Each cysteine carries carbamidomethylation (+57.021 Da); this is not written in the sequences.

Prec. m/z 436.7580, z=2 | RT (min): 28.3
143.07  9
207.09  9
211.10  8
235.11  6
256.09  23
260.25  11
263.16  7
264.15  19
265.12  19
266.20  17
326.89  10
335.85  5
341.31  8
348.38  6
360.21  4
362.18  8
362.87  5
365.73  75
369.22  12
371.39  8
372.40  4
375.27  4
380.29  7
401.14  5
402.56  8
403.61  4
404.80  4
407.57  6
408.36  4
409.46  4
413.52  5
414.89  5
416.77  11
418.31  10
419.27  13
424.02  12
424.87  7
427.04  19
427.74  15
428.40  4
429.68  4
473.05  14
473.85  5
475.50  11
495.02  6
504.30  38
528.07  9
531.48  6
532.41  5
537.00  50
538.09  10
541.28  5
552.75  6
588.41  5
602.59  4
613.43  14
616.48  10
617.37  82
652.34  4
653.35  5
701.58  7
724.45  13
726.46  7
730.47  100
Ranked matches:
#1 AALIEDIK	99%
Molecular formula: C39H69N9O13
Theoretical neutral mass: 871.5015 Da
Error: -0.0 ppm
Termini: one end was not made by the enzyme
Residues whose order the peaks leave open: none
Ions assigned: b2 at 143.07 | b3 at 256.09 | y2 at 260.25 | a4 at 341.31 | y6++ at 365.73 | b4 at 369.22 | y3 at 375.27 | parent-H2O++ at 427.74 | y4 at 504.30 | b6 at 613.43 | y5 at 617.37 | b7 at 726.46 | y6 at 730.47

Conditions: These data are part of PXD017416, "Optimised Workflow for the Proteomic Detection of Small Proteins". The sample comes from Bacillus subtilis subsp. subtilis str. 168. The sample: strain: 168 trp+; material: cells (intracellular proteins); extract: Lys-C digest; method: LTQ Orbitrap Elite, CID. Fragmentation = CID. Fragment tolerance: 0.5 m/z.